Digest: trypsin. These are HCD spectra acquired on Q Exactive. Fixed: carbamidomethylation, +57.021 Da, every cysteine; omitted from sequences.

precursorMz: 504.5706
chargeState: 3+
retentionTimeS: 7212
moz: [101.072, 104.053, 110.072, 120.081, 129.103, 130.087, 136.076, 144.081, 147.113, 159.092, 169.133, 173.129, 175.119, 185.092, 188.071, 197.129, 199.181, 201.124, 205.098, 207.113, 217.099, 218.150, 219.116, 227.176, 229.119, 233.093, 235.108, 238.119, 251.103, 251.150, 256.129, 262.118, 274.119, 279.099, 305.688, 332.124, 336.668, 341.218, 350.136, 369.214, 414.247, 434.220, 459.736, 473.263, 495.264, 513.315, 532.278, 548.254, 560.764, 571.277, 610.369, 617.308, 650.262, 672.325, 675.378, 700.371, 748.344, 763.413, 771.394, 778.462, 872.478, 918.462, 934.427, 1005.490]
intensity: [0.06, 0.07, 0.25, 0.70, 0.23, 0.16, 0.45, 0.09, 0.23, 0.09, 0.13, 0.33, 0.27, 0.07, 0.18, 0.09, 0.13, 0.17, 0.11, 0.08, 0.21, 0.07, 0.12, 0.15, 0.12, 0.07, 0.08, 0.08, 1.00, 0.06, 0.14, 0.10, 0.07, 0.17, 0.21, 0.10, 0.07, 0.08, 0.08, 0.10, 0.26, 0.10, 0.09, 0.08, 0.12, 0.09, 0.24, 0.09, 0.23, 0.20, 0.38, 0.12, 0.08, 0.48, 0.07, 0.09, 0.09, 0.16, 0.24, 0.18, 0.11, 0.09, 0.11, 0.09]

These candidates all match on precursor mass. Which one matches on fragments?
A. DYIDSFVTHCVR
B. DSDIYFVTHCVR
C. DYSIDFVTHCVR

Final answer: A, DYIDSFVTHCVR. Per candidate, the matched b and y ions number 12 for A, 8 for B and 10 for C.

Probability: 99%
Ion assignments:
251.103: a2
120.081: imm F
672.325: y5
136.076: imm Y
173.129: int. VT-CO
175.119: y1
110.072: imm H
771.394: y6
560.764: y9^2
217.099: int. SF-H2O
571.277: y4
201.124: int. VT
279.099: b2
617.308: y10^2
229.119: int. ID
332.124: int. DSF-H2O
434.220: y3
1005.490: y8
918.462: y7
459.736: y7^2
235.108: int. SF
207.113: int. SF-CO
350.136: int. DSF
336.668: y5^2